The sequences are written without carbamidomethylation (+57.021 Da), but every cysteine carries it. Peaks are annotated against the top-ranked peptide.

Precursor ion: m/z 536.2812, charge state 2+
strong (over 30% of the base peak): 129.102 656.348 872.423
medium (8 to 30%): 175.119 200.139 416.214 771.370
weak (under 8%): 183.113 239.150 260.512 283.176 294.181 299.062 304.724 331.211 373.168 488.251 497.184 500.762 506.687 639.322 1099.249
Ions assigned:
175.119 y1
183.113 b2-NH3
200.139 b2
283.176 b3-H2O
416.214 b4
500.762 y9²⁺
639.322 y6-NH3
656.348 y6
771.370 y7
872.423 y8
Proposed sequence: AKTDPANAQR
Probability: 0.99
Mods: none
Chemical formula: C43H74N16O16
Monoisotopic mass: 1070.5469 Da
Matched intensity: 63%
Bonds covered: 5 of 9
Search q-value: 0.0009
Protein: Abscisic stress ripening protein (SHCRBa_250_M20_F_150, A0A059Q2X1)
Position in protein: 123-132
Precursor neutral mass: 1070.548 Da

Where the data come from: Proteolysis: trypsin. Spectrometer: Q Exactive.